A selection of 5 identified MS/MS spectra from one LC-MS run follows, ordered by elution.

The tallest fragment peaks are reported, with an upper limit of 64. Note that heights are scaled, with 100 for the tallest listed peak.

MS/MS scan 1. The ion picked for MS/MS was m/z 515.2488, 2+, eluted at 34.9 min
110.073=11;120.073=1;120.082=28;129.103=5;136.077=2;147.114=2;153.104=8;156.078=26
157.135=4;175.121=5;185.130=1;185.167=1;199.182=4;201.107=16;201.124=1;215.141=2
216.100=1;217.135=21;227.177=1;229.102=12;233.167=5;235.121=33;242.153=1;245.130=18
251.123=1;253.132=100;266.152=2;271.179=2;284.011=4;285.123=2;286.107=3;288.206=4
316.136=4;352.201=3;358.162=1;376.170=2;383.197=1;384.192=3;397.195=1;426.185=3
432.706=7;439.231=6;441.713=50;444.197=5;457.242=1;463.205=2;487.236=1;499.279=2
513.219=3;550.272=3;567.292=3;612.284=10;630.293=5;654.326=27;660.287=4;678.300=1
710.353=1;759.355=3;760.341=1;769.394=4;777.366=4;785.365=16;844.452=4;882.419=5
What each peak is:
156.078  y1 +H
253.132  y2 +P
352.201  y3 +V
439.231  y4 +S
567.292  y5 +Q
654.326  y6 +S
785.365  y7 +M
882.419  y8 +P
441.713  y8++
245.130  b2 +FP
376.170  b3 +M
463.205  b4 +S
678.300  b6 +QS
777.366  b7 +V
235.121  y2-H2O
550.272  y5-NH3
432.706  y8-H2O++
358.162  b3-H2O
660.287  b6-H2O
759.355  b7-H2O
760.341  b7-NH3
217.135  a2
201.107  internal PM-CO
216.100  internal SQ
229.102  internal PM
316.136  internal PMS
444.197  internal PMSQ
630.293  internal PMSQSV
110.073  Imm-H
120.082  Imm-F
Ranked matches:
1. FPMSQSVPH - 0.99

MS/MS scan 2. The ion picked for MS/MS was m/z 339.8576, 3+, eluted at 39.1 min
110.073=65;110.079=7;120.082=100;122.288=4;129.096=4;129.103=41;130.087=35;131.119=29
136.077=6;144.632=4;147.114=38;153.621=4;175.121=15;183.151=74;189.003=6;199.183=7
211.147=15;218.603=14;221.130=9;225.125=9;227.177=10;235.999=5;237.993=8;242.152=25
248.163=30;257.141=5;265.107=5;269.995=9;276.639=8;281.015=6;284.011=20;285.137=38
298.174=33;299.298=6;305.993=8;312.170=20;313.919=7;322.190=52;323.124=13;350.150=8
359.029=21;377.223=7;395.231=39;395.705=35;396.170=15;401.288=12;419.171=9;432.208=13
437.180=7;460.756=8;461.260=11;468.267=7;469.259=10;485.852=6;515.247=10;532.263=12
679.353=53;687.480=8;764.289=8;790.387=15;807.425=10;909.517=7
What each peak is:
147.114  y1 +K
248.163  y2 +T
395.231  y3 +F
679.353  y5 +FH
807.425  y6 +Q
460.756  y7++ +L
211.147  b2 +PL
312.170  b5++ +QFH
129.103  y1-H2O
130.087  y1-NH3
377.223  y3-H2O
790.387  y6-NH3
395.705  y6-NH3++
468.267  b4-H2O
183.151  a2
242.152  internal LQ
257.141  internal FH-CO
285.137  internal FH
432.208  internal FHF
110.073  Imm-H
120.082  Imm-F
Ranked matches:
1. PLQFHFTK - 0.99

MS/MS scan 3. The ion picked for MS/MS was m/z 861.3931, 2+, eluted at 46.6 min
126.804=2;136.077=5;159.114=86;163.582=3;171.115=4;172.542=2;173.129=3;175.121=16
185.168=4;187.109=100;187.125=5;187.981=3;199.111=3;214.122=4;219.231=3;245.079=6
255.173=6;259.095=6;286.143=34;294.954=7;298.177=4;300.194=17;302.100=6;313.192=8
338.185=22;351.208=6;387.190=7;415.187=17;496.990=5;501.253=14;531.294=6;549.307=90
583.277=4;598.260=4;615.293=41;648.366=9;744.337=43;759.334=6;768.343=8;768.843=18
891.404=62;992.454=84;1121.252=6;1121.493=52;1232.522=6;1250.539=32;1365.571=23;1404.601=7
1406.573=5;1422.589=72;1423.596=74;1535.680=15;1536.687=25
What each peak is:
175.121  y1 +R
338.185  y2 +Y
501.253  y3 +Y
615.293  y4 +N
744.337  y5 +E
891.404  y6 +F
992.454  y7 +T
1121.493  y8 +E
1250.539  y9 +E
1365.571  y10 +D
1422.589  y11 +G
1535.680  y12 +L
768.343  y12++
187.109  b2 +SV
300.194  b3 +L
1232.522  y9-H2O
759.334  y12-H2O++
583.277  b6-H2O
159.114  a2
171.115  internal LG
245.079  internal DE
259.095  internal EE
286.143  internal LGD
302.100  internal GDE
415.187  internal LGDE
136.077  Imm-Y
1423.596  y11 isotope
1536.687  y12 isotope
Ranked matches:
1. SVLGDEETFENYYR - 0.99

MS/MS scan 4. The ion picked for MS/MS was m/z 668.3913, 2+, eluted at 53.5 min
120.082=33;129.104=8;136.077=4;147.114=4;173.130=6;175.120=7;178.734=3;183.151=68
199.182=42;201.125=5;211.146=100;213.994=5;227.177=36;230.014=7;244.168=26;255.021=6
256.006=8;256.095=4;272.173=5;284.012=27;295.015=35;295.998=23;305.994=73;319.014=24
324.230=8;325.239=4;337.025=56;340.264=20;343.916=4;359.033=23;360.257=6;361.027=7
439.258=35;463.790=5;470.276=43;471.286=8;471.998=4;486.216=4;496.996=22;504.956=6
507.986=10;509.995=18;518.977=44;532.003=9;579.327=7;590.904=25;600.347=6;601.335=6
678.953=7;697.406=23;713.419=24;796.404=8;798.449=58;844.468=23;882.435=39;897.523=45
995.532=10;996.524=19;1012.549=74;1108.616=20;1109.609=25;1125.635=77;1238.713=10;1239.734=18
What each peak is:
175.120  y1 +R
272.173  y2 +P
470.276  y4 +PT
697.406  y6 +NL
798.449  y7 +T
897.523  y8 +V
1012.549  y9 +D
1125.635  y10 +I
1238.713  y11 +L
211.146  b2 +PL
324.230  b3 +I
439.258  b4 +D
995.532  y9-NH3
1108.616  y10-NH3
183.151  a2
173.130  internal VT-CO
199.182  internal LI-CO
201.125  internal VT
227.177  internal LI
Ranked matches:
1. PLIDVTNLPTPR - 0.99

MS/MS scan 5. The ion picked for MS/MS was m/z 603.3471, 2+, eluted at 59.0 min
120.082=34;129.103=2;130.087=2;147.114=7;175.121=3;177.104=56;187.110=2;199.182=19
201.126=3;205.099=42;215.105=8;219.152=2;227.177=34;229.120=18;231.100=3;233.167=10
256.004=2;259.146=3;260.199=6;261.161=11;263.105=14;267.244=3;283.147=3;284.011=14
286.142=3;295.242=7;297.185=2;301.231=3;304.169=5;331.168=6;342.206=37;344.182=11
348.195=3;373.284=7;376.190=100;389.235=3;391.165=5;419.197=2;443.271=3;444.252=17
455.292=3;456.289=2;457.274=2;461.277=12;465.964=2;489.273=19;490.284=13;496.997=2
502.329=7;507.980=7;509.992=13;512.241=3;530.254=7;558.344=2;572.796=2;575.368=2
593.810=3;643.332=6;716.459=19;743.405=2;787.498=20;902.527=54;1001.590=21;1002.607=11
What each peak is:
147.114  y1 +K
260.199  y2 +L
373.284  y3 +L
502.329  y4 +E
716.459  y6 +IT
787.498  y7 +A
902.527  y8 +D
1001.590  y9 +V
205.099  b2 +GF
304.169  b3 +V
419.197  b4 +D
129.103  y1-H2O
130.087  y1-NH3
177.104  a2
286.142  internal VDA
344.182  internal ITE
120.082  Imm-F
Ranked matches:
1. GFVDAITELLK - 0.99

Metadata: Species sampled: Homo sapiens. MS/MS fragmentation: HCD.